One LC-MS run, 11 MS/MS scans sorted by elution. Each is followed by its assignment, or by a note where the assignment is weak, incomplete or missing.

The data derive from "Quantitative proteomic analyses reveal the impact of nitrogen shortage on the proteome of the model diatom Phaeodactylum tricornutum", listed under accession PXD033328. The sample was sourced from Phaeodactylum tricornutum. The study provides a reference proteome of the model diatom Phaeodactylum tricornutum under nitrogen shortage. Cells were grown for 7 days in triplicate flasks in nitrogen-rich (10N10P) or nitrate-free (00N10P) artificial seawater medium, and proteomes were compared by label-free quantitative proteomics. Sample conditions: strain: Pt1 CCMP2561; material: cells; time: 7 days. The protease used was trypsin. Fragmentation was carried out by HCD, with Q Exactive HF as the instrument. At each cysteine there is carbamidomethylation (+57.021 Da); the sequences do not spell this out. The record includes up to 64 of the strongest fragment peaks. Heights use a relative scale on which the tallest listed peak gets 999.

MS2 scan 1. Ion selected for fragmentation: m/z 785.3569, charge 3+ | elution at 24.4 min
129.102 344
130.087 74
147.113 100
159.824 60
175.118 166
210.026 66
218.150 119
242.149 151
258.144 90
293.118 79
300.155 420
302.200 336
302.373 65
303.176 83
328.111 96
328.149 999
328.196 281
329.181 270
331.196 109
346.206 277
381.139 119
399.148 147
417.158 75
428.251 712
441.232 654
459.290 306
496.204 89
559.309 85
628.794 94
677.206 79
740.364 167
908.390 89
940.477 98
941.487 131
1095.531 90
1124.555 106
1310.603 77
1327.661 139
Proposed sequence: EESAVAPPEGDM(+15.99)PSPQDTAPPSK isolated at M+1
Chance of being right: 0.90
Modifications: oxidation on M12 | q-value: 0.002 | Source protein: RRM domain-containing protein (PTTT1_LOCUS7161, A0A8J9X1Q4) | Protein positions: 132-154
Ion assignments:
129.102 344 y1-H2O
130.087 74 y1-NH3
147.113 100 y1
159.824 60 unknown
175.118 166 unknown
210.026 66 unknown
218.150 119 unknown
242.149 151 int AVA
258.144 90 int SAV
293.118 79 unknown
300.155 420 unknown
302.200 336 unknown
302.373 65 unknown
303.176 83 unknown
328.111 96 b3-H2O
328.149 999 unknown
328.196 281 unknown
329.181 270 int SAVA
331.196 109 y3
346.206 277 unknown
381.139 119 unknown
399.148 147 b4-H2O
417.158 75 b4
428.251 712 y4
441.232 654 unknown
459.290 306 unknown
496.204 89 int PPEGD
559.309 85 unknown
628.794 94 unknown
677.206 79 unknown
740.364 167 unknown
908.390 89 unknown
940.477 98 y9
941.487 131 y9 iso1
1095.531 90 unknown
1124.555 106 y11
1310.603 77 unknown
1327.661 139 unknown

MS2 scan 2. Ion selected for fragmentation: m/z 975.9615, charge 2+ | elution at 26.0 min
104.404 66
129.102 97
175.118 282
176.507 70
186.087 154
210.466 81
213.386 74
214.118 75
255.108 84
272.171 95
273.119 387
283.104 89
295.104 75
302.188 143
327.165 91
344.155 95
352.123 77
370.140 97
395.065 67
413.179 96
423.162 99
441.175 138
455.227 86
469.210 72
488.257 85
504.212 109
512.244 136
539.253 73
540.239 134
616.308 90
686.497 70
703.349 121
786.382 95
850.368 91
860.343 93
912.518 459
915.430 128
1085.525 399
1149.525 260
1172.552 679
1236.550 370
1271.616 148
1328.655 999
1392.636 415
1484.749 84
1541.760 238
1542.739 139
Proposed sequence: ASNAGGVGVSGLEM(+15.99)SQNAQR isolated at M+2
Chance of being right: 0.99
Modifications: oxidation on M14 | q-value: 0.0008 | Source protein: Glutamate dehydrogenase (PHATRDRAFT_13951, B7G3X3) | Protein positions: 375-394
Ion assignments:
104.404 66 unknown
129.102 97 unknown
175.118 282 y1
176.507 70 unknown
186.087 154 int AGG
210.466 81 unknown
213.386 74 unknown
214.118 75 int GGV
255.108 84 b3-H2O
272.171 95 unknown
273.119 387 b3
283.104 89 unknown
295.104 75 unknown
302.188 143 unknown
327.165 91 unknown
344.155 95 b4
352.123 77 unknown
370.140 97 unknown
395.065 67 unknown
413.179 96 unknown
423.162 99 unknown
441.175 138 b6-NH3
455.227 86 unknown
469.210 72 unknown
488.257 85 y4
504.212 109 unknown
512.244 136 unknown
539.253 73 b7-H2O
540.239 134 b7-NH3
616.308 90 y5
686.497 70 unknown
703.349 121 y6
786.382 95 y7-CH4SO
850.368 91 y7
860.343 93 unknown
912.518 459 unknown
915.430 128 unknown
1085.525 399 y10-CH4SO
1149.525 260 y10
1172.552 679 y11-CH4SO
1236.550 370 y11
1271.616 148 unknown
1328.655 999 y13-CH4SO
1392.636 415 y13
1484.749 84 unknown
1541.760 238 y16-CH4SO
1542.739 139 unknown

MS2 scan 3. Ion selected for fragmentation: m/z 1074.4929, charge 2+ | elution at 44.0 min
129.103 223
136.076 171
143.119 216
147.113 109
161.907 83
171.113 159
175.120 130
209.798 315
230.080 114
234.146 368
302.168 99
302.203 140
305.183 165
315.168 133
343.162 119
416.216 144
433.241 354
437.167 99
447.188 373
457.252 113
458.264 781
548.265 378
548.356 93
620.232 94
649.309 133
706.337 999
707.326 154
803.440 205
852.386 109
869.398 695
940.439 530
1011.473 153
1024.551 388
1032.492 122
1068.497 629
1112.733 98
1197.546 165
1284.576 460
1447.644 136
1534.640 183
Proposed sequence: GLIGDGTSYSEGAAYGTDQASK
Chance of being right: 0.99
Modifications: none | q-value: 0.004 | Source protein: Uncharacterized protein (PTTT1_LOCUS10776, A0A8J9S4S7) | Protein positions: 38-59
Ion assignments:
129.103 223 y1-H2O
136.076 171 Imm-Y
143.119 216 a2
147.113 109 y1
161.907 83 unknown
171.113 159 b2
175.120 130 unknown
209.798 315 unknown
230.080 114 unknown
234.146 368 y2
302.168 99 unknown
302.203 140 unknown
305.183 165 y3
315.168 133 unknown
343.162 119 int IGDG
416.216 144 y4-NH3
433.241 354 y4
437.167 99 int YSEG
447.188 373 unknown
457.252 113 unknown
458.264 781 unknown
548.265 378 y5
548.356 93 unknown
620.232 94 unknown
649.309 133 y6
706.337 999 y7
707.326 154 unknown
803.440 205 unknown
852.386 109 y8-NH3
869.398 695 y8
940.439 530 y9
1011.473 153 y10
1024.551 388 unknown
1032.492 122 unknown
1068.497 629 y11
1112.733 98 unknown
1197.546 165 y12
1284.576 460 y13
1447.644 136 y14
1534.640 183 unknown

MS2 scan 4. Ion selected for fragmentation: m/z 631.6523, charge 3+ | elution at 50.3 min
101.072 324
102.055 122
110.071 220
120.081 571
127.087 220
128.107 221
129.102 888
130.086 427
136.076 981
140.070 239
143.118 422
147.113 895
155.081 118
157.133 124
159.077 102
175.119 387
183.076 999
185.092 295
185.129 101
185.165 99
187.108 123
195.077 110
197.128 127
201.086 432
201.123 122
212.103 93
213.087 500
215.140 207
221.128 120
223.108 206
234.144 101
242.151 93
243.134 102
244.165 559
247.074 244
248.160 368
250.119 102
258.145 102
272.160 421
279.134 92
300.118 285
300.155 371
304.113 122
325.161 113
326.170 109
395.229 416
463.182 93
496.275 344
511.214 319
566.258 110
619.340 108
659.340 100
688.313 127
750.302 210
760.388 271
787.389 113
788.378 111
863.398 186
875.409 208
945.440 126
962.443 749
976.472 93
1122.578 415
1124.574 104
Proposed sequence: QTSPDLQPDEAAHELIK isolated at M+1
Chance of being right: 0.60
Other possibilities: something else [0.40]
Ion assignments:
101.072 324 a1
102.055 122 Imm-E
110.071 220 Imm-H
120.081 571 unknown
127.087 220 unknown
128.107 221 unknown
129.102 888 y1-H2O
130.086 427 y1-NH3
136.076 981 unknown
140.070 239 unknown
143.118 422 unknown
147.113 895 y1
155.081 118 unknown
157.133 124 unknown
159.077 102 unknown
175.119 387 unknown
183.076 999 unknown
185.092 295 unknown
185.129 101 unknown
185.165 99 unknown
187.108 123 unknown
195.077 110 unknown
197.128 127 unknown
201.086 432 unknown
201.123 122 unknown
212.103 93 b2-H2O
213.087 500 b2-NH3
215.140 207 unknown
221.128 120 unknown
223.108 206 unknown
234.144 101 unknown
242.151 93 unknown
243.134 102 unknown
244.165 559 unknown
247.074 244 unknown
248.160 368 unknown
250.119 102 unknown
258.145 102 unknown
272.160 421 unknown
279.134 92 unknown
300.118 285 b3-NH3
300.155 371 unknown
304.113 122 unknown
325.161 113 unknown
326.170 109 int PDL
395.229 416 unknown
463.182 93 unknown
496.275 344 unknown
511.214 319 b5-H2O
566.258 110 unknown
619.340 108 unknown
659.340 100 unknown
688.313 127 unknown
750.302 210 unknown
760.388 271 unknown
787.389 113 unknown
788.378 111 unknown
863.398 186 unknown
875.409 208 unknown
945.440 126 unknown
962.443 749 unknown
976.472 93 unknown
1122.578 415 y10
1124.574 104 unknown

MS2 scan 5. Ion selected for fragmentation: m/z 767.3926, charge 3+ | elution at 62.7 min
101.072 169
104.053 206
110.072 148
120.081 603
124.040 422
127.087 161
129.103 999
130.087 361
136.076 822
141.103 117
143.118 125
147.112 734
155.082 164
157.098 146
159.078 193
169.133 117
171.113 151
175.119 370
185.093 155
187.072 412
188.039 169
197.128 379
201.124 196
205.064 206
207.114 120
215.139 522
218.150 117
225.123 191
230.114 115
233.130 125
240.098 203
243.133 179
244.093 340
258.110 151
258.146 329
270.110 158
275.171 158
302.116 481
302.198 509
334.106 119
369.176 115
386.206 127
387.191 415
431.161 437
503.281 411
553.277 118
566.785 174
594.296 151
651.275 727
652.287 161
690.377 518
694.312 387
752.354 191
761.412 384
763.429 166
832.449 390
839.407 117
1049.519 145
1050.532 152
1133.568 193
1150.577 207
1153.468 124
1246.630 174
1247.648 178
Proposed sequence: LDIDHASPSLTMSVAAGGTSIQK isolated at M+1
Chance of being right: 0.90
Modifications: none | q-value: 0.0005 | Source protein: Secreted protein (PHATR_46711, B5Y3J5) | Protein positions: 255-277
Ion assignments:
101.072 169 Imm-Q
104.053 206 Imm-M
110.072 148 Imm-H
120.081 603 unknown
124.040 422 unknown
127.087 161 unknown
129.103 999 y1-H2O
130.087 361 y1-NH3
136.076 822 unknown
141.103 117 unknown
143.118 125 unknown
147.112 734 y1
155.082 164 unknown
157.098 146 unknown
159.078 193 unknown
169.133 117 unknown
171.113 151 unknown
175.119 370 unknown
185.093 155 unknown
187.072 412 unknown
188.039 169 unknown
197.128 379 unknown
201.124 196 a2
205.064 206 unknown
207.114 120 unknown
215.139 522 unknown
218.150 117 unknown
225.123 191 unknown
230.114 115 unknown
233.130 125 unknown
240.098 203 unknown
243.133 179 unknown
244.093 340 unknown
258.110 151 unknown
258.146 329 y2-NH3
270.110 158 unknown
275.171 158 y2
302.116 481 unknown
302.198 509 unknown
334.106 119 unknown
369.176 115 unknown
386.206 127 unknown
387.191 415 unknown
431.161 437 unknown
503.281 411 unknown
553.277 118 unknown
566.785 174 b11-H2O²⁺
594.296 151 b5
651.275 727 unknown
652.287 161 unknown
690.377 518 y7
694.312 387 unknown
752.354 191 b7
761.412 384 y8
763.429 166 unknown
832.449 390 y9
839.407 117 unknown
1049.519 145 b10
1050.532 152 unknown
1133.568 193 unknown
1150.577 207 b11
1153.468 124 unknown
1246.630 174 unknown
1247.648 178 unknown

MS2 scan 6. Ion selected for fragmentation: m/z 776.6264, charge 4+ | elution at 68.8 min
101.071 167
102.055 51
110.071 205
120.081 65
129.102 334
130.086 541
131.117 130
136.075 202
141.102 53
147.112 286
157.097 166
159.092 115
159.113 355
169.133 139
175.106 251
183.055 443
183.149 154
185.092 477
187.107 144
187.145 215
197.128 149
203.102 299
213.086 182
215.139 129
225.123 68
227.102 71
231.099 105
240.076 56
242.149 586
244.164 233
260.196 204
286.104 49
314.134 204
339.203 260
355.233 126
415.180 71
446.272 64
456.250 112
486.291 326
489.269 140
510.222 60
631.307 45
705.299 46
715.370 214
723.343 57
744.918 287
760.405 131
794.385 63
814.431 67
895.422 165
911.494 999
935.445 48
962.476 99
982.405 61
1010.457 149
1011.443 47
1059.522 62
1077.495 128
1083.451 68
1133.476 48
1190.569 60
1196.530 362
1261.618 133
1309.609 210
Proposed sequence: TTETIDSQGWLHSGDIVAIDSDHHPEIK isolated at M+2
Chance of being right: 0.90
Modifications: none | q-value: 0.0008 | Source protein: Long-chain acyl-CoA synthetase 4 (U5TS58) | Protein positions: 473-500
Ion assignments:
101.071 167 Imm-Q
102.055 51 Imm-E
110.071 205 Imm-H
120.081 65 unknown
129.102 334 y1-H2O
130.086 541 y1-NH3
131.117 130 unknown
136.075 202 unknown
141.102 53 unknown
147.112 286 y1
157.097 166 unknown
159.092 115 Imm-W
159.113 355 unknown
169.133 139 unknown
175.106 251 a2
183.055 443 unknown
183.149 154 unknown
185.092 477 b2-H2O
187.107 144 unknown
187.145 215 unknown
197.128 149 unknown
203.102 299 b2
213.086 182 unknown
215.139 129 unknown
225.123 68 unknown
227.102 71 unknown
231.099 105 unknown
240.076 56 unknown
242.149 586 unknown
244.164 233 unknown
260.196 204 y2
286.104 49 unknown
314.134 204 b3-H2O
339.203 260 unknown
355.233 126 unknown
415.180 71 b4-H2O
446.272 64 unknown
456.250 112 unknown
486.291 326 y4
489.269 140 unknown
510.222 60 unknown
631.307 45 y11²⁺
705.299 46 unknown
715.370 214 unknown
723.343 57 unknown
744.918 287 unknown
760.405 131 y6
794.385 63 unknown
814.431 67 unknown
895.422 165 unknown
911.494 999 unknown
935.445 48 y17²⁺
962.476 99 y8
982.405 61 unknown
1010.457 149 unknown
1011.443 47 unknown
1059.522 62 unknown
1077.495 128 y9
1083.451 68 unknown
1133.476 48 unknown
1190.569 60 y10
1196.530 362 unknown
1261.618 133 y11
1309.609 210 unknown

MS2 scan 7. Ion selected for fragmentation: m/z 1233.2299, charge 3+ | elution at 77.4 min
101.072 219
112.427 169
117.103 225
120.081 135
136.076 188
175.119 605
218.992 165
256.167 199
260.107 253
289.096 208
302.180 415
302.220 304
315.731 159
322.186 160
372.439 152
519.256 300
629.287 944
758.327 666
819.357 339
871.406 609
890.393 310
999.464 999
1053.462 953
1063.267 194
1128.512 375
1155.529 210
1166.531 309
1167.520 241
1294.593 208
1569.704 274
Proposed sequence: ALAEEEANEKPQGDEAM(+15.99)NALFQQIYANADENTR isolated at M+1
Chance of being right: 0.80
Other possibilities: something else [0.20]
Ion assignments:
101.072 219 Imm-Q
112.427 169 unknown
117.103 225 unknown
120.081 135 Imm-F
136.076 188 Imm-Y
175.119 605 y1
218.992 165 unknown
256.167 199 b3
260.107 253 unknown
289.096 208 unknown
302.180 415 unknown
302.220 304 unknown
315.731 159 unknown
322.186 160 unknown
372.439 152 unknown
519.256 300 y4
629.287 944 unknown
758.327 666 unknown
819.357 339 y7
871.406 609 unknown
890.393 310 y8
999.464 999 y17-NH3²⁺
1053.462 953 y9
1063.267 194 unknown
1128.512 375 unknown
1155.529 210 unknown
1166.531 309 y10
1167.520 241 unknown
1294.593 208 y11
1569.704 274 y13

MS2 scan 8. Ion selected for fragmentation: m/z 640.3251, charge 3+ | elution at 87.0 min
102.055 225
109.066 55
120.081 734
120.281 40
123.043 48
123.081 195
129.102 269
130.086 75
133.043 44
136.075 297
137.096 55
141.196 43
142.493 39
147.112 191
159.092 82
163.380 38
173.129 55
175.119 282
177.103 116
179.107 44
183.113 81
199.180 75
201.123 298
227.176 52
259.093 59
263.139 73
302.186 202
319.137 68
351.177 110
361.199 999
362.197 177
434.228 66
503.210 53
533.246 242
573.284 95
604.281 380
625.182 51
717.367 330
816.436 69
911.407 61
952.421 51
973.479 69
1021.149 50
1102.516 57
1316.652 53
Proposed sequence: DKITDISAEEVLAGDWR isolated at M+1
Chance of being right: 0.99
Modifications: none | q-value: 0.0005 | Source protein: Uncharacterized protein (PHATRDRAFT_47811, B7G500) | Protein positions: 428-444
Ion assignments:
102.055 225 Imm-E
109.066 55 unknown
120.081 734 unknown
120.281 40 unknown
123.043 48 unknown
123.081 195 unknown
129.102 269 unknown
130.086 75 unknown
133.043 44 unknown
136.075 297 unknown
137.096 55 unknown
141.196 43 unknown
142.493 39 unknown
147.112 191 unknown
159.092 82 Imm-W
163.380 38 unknown
173.129 55 unknown
175.119 282 y1
177.103 116 unknown
179.107 44 b3²⁺
183.113 81 unknown
199.180 75 unknown
201.123 298 unknown
227.176 52 unknown
259.093 59 unknown
263.139 73 unknown
302.186 202 unknown
319.137 68 unknown
351.177 110 unknown
361.199 999 y2
362.197 177 unknown
434.228 66 unknown
503.210 53 unknown
533.246 242 y4
573.284 95 b5
604.281 380 y5
625.182 51 unknown
717.367 330 y6
816.436 69 y7
911.407 61 unknown
952.421 51 unknown
973.479 69 b9
1021.149 50 unknown
1102.516 57 b10
1316.652 53 unknown

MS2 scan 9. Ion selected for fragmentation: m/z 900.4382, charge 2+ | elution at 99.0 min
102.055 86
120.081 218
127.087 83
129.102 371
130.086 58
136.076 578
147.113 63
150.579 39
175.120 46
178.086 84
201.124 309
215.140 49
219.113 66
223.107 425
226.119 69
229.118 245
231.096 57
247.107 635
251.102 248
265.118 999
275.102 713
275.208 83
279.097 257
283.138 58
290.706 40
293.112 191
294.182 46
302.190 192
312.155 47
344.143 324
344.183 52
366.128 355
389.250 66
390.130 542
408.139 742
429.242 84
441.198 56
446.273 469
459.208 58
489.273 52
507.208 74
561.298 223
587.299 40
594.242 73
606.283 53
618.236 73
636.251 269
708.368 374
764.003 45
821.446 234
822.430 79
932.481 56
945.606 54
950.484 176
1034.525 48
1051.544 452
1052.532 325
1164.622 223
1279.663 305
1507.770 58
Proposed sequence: (+42.01)-SYDLDITEIFDGNKK
Chance of being right: 0.85
Other possibilities: something else [0.15]
Modifications: acetylation on the N-terminus | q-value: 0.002
Ion assignments:
102.055 86 a1
120.081 218 Imm-F
127.087 83 unknown
129.102 371 y1-H2O
130.086 58 y1-NH3
136.076 578 Imm-Y
147.113 63 y1
150.579 39 unknown
175.120 46 unknown
178.086 84 unknown
201.124 309 int DL-CO
215.140 49 int IT
219.113 66 unknown
223.107 425 unknown
226.119 69 unknown
229.118 245 int DL
231.096 57 int TE
247.107 635 unknown
251.102 248 int YD-CO
265.118 999 a2
275.102 713 b2-H2O
275.208 83 y2
279.097 257 int YD
283.138 58 unknown
290.706 40 unknown
293.112 191 b2
294.182 46 unknown
302.190 192 unknown
312.155 47 unknown
344.143 324 int DLD
344.183 52 int ITE
366.128 355 unknown
389.250 66 y3
390.130 542 b3-H2O
408.139 742 b3
429.242 84 y4-NH3
441.198 56 unknown
446.273 469 y4
459.208 58 int DITE
489.273 52 unknown
507.208 74 int YDLD
561.298 223 y5
587.299 40 unknown
594.242 73 unknown
606.283 53 unknown
618.236 73 b5-H2O
636.251 269 b5
708.368 374 y6
764.003 45 unknown
821.446 234 y7
822.430 79 unknown
932.481 56 y8-H2O
945.606 54 unknown
950.484 176 y8
1034.525 48 y9-NH3
1051.544 452 y9
1052.532 325 unknown
1164.622 223 y10
1279.663 305 y11
1507.770 58 y13

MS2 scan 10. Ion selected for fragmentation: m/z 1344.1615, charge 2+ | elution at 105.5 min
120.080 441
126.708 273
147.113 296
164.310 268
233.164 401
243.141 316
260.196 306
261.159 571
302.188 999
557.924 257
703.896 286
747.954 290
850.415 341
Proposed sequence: LFISSEEPDLTKDVFDFQEADIK isolated at M+1
Chance of being right: 0.60
Other possibilities: something else [0.40]
Ion assignments:
120.080 441 Imm-F
126.708 273 unknown
147.113 296 y1
164.310 268 unknown
233.164 401 a2
243.141 316 unknown
260.196 306 y2
261.159 571 b2
302.188 999 unknown
557.924 257 unknown
703.896 286 unknown
747.954 290 unknown
850.415 341 y7

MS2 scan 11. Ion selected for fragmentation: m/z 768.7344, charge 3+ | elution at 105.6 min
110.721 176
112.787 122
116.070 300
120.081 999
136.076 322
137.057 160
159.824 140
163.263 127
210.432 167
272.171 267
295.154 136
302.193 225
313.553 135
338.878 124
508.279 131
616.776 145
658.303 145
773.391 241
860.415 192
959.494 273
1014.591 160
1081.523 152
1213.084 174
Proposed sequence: LQELQDLDYLLVSNSVSNPR isolated at M+1
Chance of being right: 0.60
Other possibilities: something else [0.40]
Ion assignments:
110.721 176 unknown
112.787 122 unknown
116.070 300 unknown
120.081 999 unknown
136.076 322 Imm-Y
137.057 160 unknown
159.824 140 unknown
163.263 127 unknown
210.432 167 unknown
272.171 267 y2
295.154 136 unknown
302.193 225 unknown
313.553 135 unknown
338.878 124 unknown
508.279 131 unknown
616.776 145 unknown
658.303 145 unknown
773.391 241 y7
860.415 192 y8
959.494 273 y9
1014.591 160 unknown
1081.523 152 unknown
1213.084 174 unknown